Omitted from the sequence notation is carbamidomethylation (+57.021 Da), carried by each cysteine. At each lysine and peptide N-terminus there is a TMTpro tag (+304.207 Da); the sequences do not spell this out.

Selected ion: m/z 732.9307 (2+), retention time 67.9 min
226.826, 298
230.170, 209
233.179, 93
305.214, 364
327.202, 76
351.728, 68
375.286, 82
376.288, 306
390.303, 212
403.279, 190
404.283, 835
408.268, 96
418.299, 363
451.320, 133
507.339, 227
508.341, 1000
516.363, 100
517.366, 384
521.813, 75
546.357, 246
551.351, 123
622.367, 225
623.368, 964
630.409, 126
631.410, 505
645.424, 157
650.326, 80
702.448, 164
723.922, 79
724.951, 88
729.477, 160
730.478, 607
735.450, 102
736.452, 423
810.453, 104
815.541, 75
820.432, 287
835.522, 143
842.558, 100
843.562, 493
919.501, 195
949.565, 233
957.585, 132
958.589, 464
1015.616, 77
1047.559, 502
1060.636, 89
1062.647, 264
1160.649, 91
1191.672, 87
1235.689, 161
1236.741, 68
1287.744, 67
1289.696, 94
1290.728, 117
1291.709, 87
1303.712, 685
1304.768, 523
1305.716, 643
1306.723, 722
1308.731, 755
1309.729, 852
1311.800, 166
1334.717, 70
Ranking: {"IQVGISSAMVR": 0.99}
Modified residues: only the fixed ones
Calculated mass: 1463.8455 Da
Share of listed intensity explained: 16%
Backbone bonds with an ion: 7 of 10
Protein: Transketolase-like pyrimidine-binding domain-containing protein (Bd3475, Q6MHR5)
Location: 352-362
Ion assignments:
650.326: y6
820.432: y8 +GI
919.501: y9 +V
1047.559: y10 +Q
418.299: b1 +I
546.357: b2 +Q
645.424: b3 +V
702.448: b4 +G
1060.636: b8
1191.672: b9 +M
390.303: a1
723.922: prec-18^2
305.214: tag ion

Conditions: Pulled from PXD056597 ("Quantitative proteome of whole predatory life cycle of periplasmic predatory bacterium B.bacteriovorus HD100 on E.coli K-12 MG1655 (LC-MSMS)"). This one is from Bdellovibrio bacteriovorus HD100. Recorded for this sample: strain: HD100 and K-12 MG1655; material: cell pellet; genotype: wild type; medium: Ca/HEPES buffer. Enzymatic digestion was performed using trypsin. Spectra were acquired on Orbitrap Fusion Lumos.